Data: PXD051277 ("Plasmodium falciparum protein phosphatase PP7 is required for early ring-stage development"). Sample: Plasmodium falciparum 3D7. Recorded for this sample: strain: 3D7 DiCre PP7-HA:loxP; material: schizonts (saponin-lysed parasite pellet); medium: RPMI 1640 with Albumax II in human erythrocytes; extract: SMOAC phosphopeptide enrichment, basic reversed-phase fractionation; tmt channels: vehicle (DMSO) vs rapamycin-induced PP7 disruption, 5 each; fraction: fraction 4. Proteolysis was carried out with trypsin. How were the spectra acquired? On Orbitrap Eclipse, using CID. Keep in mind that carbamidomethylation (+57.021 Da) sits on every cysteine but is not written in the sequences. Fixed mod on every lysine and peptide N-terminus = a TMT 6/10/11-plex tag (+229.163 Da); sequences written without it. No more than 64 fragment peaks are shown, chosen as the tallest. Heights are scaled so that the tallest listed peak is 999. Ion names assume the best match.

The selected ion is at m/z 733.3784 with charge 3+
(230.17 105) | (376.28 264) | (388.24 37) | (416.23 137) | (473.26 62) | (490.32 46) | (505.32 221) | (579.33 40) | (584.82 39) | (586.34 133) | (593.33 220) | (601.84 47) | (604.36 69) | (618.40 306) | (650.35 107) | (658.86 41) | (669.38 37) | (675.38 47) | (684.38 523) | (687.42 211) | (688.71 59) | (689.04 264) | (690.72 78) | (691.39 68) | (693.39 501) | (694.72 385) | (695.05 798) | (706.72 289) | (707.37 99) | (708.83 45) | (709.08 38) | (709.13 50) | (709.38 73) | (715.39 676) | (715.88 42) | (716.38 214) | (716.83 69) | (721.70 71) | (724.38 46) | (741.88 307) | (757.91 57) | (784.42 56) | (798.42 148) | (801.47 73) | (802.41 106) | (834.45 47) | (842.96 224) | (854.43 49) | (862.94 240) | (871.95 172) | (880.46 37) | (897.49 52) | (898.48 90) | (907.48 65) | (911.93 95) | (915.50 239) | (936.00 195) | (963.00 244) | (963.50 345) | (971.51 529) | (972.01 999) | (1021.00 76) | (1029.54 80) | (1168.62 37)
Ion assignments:
- b5, 715.39
- y10-H3PO4²⁺, 693.39
- b12-H3PO4²⁺, 741.88
- y3, 618.40
- y1, 376.28
- b14-H3PO4²⁺, 862.94
- b7, 915.50
- y13-H3PO4²⁺, 842.96
- y2, 505.32
- b9²⁺, 593.33
- y4-H3PO4, 687.42
- b13-H3PO4²⁺, 798.42
- b2, 416.23
- b4, 586.34
- b10²⁺, 650.35
- b6, 802.41
- cleaved tag, 230.17
- b11²⁺, 707.37
- b14²⁺, 911.93
- b8, 1029.54
- y5-H3PO4, 801.47
- y14-H3PO4²⁺, 907.48
- b3, 473.26
- y11-H3PO4²⁺, 757.91
- b7-H2O, 897.49
- y12-H2O²⁺, 854.43
- b9-NH3²⁺, 584.82
- a2, 388.24
- b9-NH3, 1168.62
Best match: GEGIESINRNNS[Phospho]IEK (confident)
Chemical formula: C83[13C]8H155N24[15N]2O34P; Calculated monoisotopic mass: 2197.1146 Da; Mass error: -0.5 ppm; Matched intensity: 44%; Protein's organism: Plasmodium falciparum; Measured neutral mass: 2197.113 Da; Residues whose order the peaks leave open: G1-E2